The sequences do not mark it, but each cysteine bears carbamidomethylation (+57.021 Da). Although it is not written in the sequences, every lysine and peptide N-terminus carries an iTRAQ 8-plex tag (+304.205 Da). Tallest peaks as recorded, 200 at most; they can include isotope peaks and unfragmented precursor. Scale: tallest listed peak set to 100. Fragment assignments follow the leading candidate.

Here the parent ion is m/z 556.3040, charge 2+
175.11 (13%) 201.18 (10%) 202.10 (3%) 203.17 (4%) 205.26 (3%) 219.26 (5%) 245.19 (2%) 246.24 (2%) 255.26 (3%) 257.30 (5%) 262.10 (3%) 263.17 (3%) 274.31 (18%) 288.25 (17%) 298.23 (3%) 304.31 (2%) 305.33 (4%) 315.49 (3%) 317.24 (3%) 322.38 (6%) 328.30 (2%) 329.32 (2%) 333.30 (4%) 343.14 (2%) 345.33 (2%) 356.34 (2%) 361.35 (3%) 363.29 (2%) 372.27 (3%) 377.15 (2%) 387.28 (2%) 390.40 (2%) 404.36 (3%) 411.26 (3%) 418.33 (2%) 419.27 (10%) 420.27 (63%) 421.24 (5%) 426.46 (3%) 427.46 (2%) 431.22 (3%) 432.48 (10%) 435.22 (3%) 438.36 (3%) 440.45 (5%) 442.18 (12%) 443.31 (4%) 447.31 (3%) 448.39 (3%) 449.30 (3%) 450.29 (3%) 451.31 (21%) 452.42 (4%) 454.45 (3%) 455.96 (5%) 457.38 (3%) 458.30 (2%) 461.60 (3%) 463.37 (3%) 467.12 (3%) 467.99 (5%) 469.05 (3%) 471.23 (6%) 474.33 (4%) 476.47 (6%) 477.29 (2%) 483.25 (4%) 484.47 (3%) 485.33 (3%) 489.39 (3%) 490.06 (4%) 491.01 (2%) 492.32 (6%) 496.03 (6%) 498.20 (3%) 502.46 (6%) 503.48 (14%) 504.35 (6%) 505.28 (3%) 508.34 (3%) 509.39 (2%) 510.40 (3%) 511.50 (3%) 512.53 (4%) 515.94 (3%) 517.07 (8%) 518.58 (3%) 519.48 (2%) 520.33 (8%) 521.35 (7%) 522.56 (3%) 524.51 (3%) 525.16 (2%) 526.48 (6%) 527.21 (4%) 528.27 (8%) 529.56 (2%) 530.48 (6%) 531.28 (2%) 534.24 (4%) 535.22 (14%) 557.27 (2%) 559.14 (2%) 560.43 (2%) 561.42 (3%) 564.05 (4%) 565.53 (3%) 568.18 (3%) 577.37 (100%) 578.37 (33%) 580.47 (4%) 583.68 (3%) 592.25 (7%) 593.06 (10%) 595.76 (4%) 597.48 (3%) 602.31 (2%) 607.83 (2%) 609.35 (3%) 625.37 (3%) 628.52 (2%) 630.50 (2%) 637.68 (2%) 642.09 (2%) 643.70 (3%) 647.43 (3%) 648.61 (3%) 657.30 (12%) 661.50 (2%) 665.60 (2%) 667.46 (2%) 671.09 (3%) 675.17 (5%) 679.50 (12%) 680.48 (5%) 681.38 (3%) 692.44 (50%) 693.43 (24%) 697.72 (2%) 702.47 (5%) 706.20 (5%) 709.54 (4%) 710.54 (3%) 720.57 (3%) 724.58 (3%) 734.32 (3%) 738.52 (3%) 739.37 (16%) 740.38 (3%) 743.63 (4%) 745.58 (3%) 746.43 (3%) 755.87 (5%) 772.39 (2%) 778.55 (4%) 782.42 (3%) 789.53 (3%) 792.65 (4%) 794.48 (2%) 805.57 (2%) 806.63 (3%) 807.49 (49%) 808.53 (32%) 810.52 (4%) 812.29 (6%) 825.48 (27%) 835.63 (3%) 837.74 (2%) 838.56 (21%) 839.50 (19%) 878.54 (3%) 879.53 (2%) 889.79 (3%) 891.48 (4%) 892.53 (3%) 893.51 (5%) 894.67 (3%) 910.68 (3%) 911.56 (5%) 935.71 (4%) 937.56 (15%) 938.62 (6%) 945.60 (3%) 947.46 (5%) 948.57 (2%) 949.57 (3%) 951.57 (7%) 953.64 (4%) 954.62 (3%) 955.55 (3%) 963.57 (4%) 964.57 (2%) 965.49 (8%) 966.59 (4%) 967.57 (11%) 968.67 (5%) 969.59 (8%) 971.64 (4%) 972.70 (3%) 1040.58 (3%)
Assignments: 175.11 [y1], 274.31 [y2], 520.33 [y4], 577.37 [y5], 692.44 [y6], 420.27 [b1], 535.22 [b2], 739.37 [b4], 838.56 [b5], 937.56 [b6], 421.24 [b1 isotope], 578.37 [y5 isotope], 693.43 [y6 isotope], 740.38 [b4 isotope], 938.62 [b6 isotope]
Candidate peptides:
1. DDGFVVR	0.99
Modifications: only the fixed ones | Formula: C42[13C]7H78N13[15N]O15 | Theoretical neutral mass: 1110.5976 Da | Precursor error: -3.8 ppm | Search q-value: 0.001 | Precursor neutral mass: 1110.593 Da | Order not fixed by the main ion series: none

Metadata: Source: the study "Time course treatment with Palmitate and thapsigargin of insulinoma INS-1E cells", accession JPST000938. Material from Rattus rattus was analysed. Sample details: material: INS-1E insulinoma cells; strain: INS-1E. Peptides were generated by digestion with trypsin. For these measurements the instrument was LTQ Orbitrap Velos and fragmentation was done by CID. MS2 resolution: low (0.5 m/z tolerance).